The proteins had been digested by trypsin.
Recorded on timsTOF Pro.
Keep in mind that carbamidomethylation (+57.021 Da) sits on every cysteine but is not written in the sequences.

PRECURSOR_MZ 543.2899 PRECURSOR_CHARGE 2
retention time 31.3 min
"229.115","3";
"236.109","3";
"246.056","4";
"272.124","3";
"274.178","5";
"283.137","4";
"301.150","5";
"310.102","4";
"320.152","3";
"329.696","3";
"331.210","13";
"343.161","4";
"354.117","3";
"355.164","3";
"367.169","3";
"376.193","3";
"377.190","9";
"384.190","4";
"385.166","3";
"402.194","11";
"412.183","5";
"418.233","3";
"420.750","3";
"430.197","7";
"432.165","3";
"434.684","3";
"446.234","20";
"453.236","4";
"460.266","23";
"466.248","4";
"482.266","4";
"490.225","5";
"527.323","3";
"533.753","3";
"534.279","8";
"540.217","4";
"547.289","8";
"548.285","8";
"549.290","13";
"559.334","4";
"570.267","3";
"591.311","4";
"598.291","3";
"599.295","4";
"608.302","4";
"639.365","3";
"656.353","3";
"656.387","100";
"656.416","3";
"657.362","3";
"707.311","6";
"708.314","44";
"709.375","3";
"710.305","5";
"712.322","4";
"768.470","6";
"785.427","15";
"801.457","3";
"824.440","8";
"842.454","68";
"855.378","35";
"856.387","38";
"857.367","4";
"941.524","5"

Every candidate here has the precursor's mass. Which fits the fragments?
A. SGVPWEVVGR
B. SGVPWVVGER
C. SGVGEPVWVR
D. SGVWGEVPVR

Final answer: C, SGVGEPVWVR. The b and y ions that match come to 3 for A, 2 for B, 8 for C and 2 for D.

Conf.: 99%
Peak identities:
b4-H2O 283.137
b4 301.150
internal-GVGE 343.161
b5-H2O 412.183
b5 430.197
y3 460.266
p-H2O^2+ 534.279
y4 559.334
b7-H2O 608.302
y5-NH3 639.365
y5 656.387
y6 785.427
y7-H2O 824.440
y7 842.454
y8 941.524